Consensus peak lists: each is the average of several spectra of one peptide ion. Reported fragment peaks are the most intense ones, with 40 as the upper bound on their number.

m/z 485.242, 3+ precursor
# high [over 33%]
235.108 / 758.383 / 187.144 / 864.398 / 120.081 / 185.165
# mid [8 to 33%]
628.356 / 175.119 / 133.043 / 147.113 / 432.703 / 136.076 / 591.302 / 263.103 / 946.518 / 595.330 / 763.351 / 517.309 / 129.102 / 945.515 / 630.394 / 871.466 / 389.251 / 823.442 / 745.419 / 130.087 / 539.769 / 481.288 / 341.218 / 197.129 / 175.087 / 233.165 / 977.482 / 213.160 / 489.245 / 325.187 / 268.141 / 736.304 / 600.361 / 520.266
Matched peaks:
ion	m/z
y1+ +K	147.113
y4+ +GC(+57.02)R	520.266
y5+ +A	591.302
y7+ +GD	763.351
y8+ +T	864.398
y8++	432.703
y9+ +I	977.482
y9++	489.245
y10++ +T	539.769
b2+ +DF	263.103
y1-H2O+	129.102
y1-NH3+	130.087
a2+	235.108
immonium F	120.081
immonium C(cam)	133.043
Putative peptide: DFITITGDAGC(+57.02)RK, probability 99%
Mods: carbamidomethylation on C11
Theoretical neutral mass: 1452.7031 Da
Explained intensity: 43%
Bond coverage: 8 of 12
Residues whose order the peaks leave open: D1-F2, G7-D8, G10-R12

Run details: This one is from Escherichia coli. The fragments were produced by HCD.